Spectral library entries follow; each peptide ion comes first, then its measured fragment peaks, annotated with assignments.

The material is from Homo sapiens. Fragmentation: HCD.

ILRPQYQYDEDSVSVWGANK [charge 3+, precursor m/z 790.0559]
• 129.102 → 0.106 y1-H2O,
• 136.075 → 0.300 Imm-Y,
• 159.091 → 0.085 Imm-W,
• 159.112 → 0.076,
• 199.180 → 0.120 a2,
• 226.118 → 0.176 int PQ,
• 227.175 → 0.071 b2,
• 245.076 → 0.136 int DE,
• 261.155 → 0.192 y2,
• 279.096 → 0.113 int YD,
• 292.128 → 0.085 int QY,
• 332.192 → 0.095 y3,
• 383.275 → 0.421 b3,
• 389.214 → 0.449 y4,
• 394.742 → 0.091,
• 450.258 → 0.201 b7^2+,
• 531.789 → 0.106 b8^2+,
• 558.266 → 0.074 y5-NH3,
• 575.291 → 0.695 y5,
• 589.305 → 0.061 b9^2+,
• 608.387 → 0.300 b5,
• 653.823 → 0.077 b10^2+,
• 674.359 → 0.287 y6,
• 711.331 → 0.064 b11^2+,
• 743.473 → 0.070,
• 745.848 → 0.107 b12-H2O^2+,
• 754.855 → 0.155 b12^2+,
• 761.391 → 1.000 y7,
• 771.448 → 0.286 b6,
• 860.459 → 0.227 y8,
• 871.517 → 0.078 a7,
• 899.507 → 0.553 b7,
• 947.493 → 0.238 y9,
• 1062.542 → 0.342,
• 1177.593 → 0.174 b9,
• 1191.557 → 0.115 y11,
• 1306.601 → 0.162 y12,
• 1421.660 → 0.072 b11,
• 1469.665 → 0.061 y13,
• 1490.697 → 0.102 b12-H2O
Probability correct: 0.99

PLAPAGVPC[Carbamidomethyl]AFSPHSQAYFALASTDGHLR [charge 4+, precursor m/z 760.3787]
• 183.149 → 0.495 a2,
• 211.144 → 0.629 b2,
• 226.118 → 0.292 int PAG,
• 282.180 → 0.500 b3,
• 286.138 → 0.240,
• 297.191 → 0.441,
• 325.186 → 0.457 int PAGV,
• 361.244 → 0.186,
• 393.197 → 0.131 y7^2+,
• 396.224 → 0.191,
• 399.223 → 0.169,
• 482.279 → 0.539 y4,
• 483.268 → 0.142,
• 500.273 → 0.234,
• 587.412 → 0.147,
• 595.346 → 0.128,
• 597.309 → 0.245 y5,
• 606.360 → 0.418 b7,
• 698.355 → 0.356 y6,
• 716.456 → 0.231,
• 742.446 → 0.153,
• 785.388 → 0.942 y7,
• 811.720 → 0.199 y22^3+,
• 844.912 → 0.282 b17^2+,
• 856.425 → 1.000 y8,
• 894.912 → 0.161,
• 895.406 → 0.202,
• 919.778 → 0.169 y26^3+,
• 926.444 → 0.239 b18^2+,
• 934.468 → 0.138,
• 935.966 → 0.159 y17^2+,
• 969.509 → 0.376 y9,
• 999.968 → 0.129 b19^2+,
• 1000.483 → 0.206,
• 1035.497 → 0.160 b20^2+,
• 1040.551 → 0.332 y10,
• 1187.611 → 0.166 y11,
• 1217.079 → 0.611 y22^2+,
• 1251.630 → 0.131,
• 1464.632 → 0.148
Probability correct: 0.99

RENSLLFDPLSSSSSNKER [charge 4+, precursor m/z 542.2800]
• 110.071 → 0.165,
• 120.080 → 1.000 Imm-F,
• 129.102 → 0.218,
• 136.075 → 0.118,
• 147.112 → 0.088,
• 175.118 → 0.163 y1,
• 183.148 → 0.428 int PL-CO,
• 187.143 → 0.160,
• 211.143 → 0.179 int PL,
• 218.149 → 0.097,
• 233.164 → 0.091,
• 235.108 → 0.089 b4-H2O^2+,
• 263.101 → 0.185 int FD,
• 270.107 → 0.325,
• 358.203 → 0.120,
• 393.738 → 0.091,
• 397.869 → 0.220 y11^3+,
• 407.736 → 0.407,
• 459.229 → 0.125 a4,
• 464.278 → 0.597,
• 469.212 → 0.102 b4-H2O,
• 487.223 → 0.500 b4,
• 491.232 → 0.306 y9^2+,
• 513.811 → 0.184,
• 547.773 → 0.154 y10^2+,
• 572.312 → 0.218 a5,
• 596.299 → 0.759 y11^2+,
• 600.308 → 0.639 b5,
• 648.362 → 0.086,
• 653.812 → 0.153 y12^2+,
• 685.399 → 0.194 a6,
• 713.391 → 0.472 b6,
• 720.359 → 0.096 y6,
• 759.395 → 0.216,
• 807.392 → 0.126 y7,
• 894.424 → 0.202 y8,
• 975.482 → 0.115 b8,
• 981.455 → 0.504 y9,
• 1026.612 → 0.092,
• 1094.543 → 0.096 y10
Probability correct: 0.90